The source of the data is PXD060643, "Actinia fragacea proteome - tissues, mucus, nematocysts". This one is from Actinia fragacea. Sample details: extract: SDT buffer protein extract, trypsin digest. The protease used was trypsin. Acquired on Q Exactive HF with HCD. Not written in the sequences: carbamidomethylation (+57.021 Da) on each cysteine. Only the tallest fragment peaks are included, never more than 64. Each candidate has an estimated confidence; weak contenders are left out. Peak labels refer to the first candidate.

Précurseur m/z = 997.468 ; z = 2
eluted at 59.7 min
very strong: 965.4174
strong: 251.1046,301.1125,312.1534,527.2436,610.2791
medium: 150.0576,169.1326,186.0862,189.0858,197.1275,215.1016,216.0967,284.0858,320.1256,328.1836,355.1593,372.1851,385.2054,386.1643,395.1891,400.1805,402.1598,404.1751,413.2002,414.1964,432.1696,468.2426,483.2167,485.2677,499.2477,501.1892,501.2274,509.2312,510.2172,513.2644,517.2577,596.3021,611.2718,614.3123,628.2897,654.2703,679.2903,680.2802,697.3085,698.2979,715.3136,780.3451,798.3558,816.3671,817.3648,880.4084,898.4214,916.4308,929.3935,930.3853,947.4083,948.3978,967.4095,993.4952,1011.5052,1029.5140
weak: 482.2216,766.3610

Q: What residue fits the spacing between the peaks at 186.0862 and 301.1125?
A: The gap is 115.0263, which matches aspartate (D), residue mass 115.0269.

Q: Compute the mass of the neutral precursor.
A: With 1.00728 as the proton mass, (m/z − 1.00728) × 2 = 1992.921 Da.

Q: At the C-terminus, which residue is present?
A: Methionine, symbol M.

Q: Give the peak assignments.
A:
150.0576,y1
169.1326,internal-PV-28
186.0862,b2
189.0858,internal-TS
197.1275,internal-PV
215.1016,internal-DV
216.0967,internal-TN
251.1046,y2
284.0858,b3-17
301.1125,b3
312.1534,internal-PVD
320.1256,y3-18
328.1836,internal-DVL
372.1851,a4
400.1805,b4
404.1751,internal-TNTS
413.2002,internal-PVDT
432.1696,internal-DTNT
485.2677,a5
513.2644,b5
527.2436,internal-PVDTN
596.3021,b6-18
614.3123,b6
628.2897,internal-PVDTNT
654.2703,y6
898.4214,b10-18
916.4308,b10
947.4083,y9-18
948.3978,y9-17
965.4174,y9
1011.5052,b11-18
1029.5140,b11

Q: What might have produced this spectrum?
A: GQDVLTTSGGIPVDTNTSTM
Confidence: near certain
Other possibilities: none in contention

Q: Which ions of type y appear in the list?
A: y1, y2, y6 and y9.

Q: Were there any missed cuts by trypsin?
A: No site was missed.